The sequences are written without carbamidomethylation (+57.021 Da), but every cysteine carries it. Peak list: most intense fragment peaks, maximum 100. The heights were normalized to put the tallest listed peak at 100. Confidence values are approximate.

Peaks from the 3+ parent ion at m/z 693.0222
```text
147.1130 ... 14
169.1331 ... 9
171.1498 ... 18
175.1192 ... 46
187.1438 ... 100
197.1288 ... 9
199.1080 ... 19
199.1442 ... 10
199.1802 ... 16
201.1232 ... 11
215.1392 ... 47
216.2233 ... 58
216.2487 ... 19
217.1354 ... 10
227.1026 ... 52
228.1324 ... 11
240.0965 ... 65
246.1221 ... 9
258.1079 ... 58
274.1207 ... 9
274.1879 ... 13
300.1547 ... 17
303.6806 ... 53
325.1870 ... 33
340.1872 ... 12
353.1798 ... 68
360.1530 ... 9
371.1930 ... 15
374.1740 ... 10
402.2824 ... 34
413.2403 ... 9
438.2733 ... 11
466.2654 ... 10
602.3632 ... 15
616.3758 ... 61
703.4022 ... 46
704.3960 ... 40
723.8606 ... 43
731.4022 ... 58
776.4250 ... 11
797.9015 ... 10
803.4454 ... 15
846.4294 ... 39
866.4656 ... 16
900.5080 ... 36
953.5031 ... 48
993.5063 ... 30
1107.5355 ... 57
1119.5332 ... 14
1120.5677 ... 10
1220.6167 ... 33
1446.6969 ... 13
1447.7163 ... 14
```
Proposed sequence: EQLIFPEINFDN[+0.9840]VDKVR
Estimated confidence: high, 99%
Formula: C94H145N23O30 | Error: -3.8 ppm | Share of listed intensity explained: 53% | Bonds covered: 12 of 16 | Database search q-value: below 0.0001 | Precursor neutral mass: 2076.045 Da | Order not fixed by the main ion series: E1-Q2, I4-F5, P6-E7, V13-D14
Assignments: 175.1192 is y1 | 199.1080 is internal PE-CO | 227.1026 is internal PE | 228.1324 is internal IN | 240.0965 is b2-H2O | 258.1079 is b2 | 274.1879 is y2 | 340.1872 is internal PEI | 353.1798 is b3-H2O | 371.1930 is b3 | 402.2824 is y3 | 466.2654 is b4-H2O | 616.3758 is y5 | 723.8606 is y12^2 | 731.4022 is y6 | 846.4294 is y7 | 953.5031 is b8-NH3 | 993.5063 is y8 | 1107.5355 is y9 | 1220.6167 is y10 | 1446.6969 is y12

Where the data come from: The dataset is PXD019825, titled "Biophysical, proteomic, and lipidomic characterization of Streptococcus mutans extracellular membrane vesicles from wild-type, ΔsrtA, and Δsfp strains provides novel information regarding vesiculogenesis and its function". Organism: Streptococcus mutans serotype C. Recorded for this sample: material: cytoplasmic membrane; medium: Terleckyj defined medium; genotype: wild type. Enzyme: trypsin. Mass spectrometer: Q Exactive HF.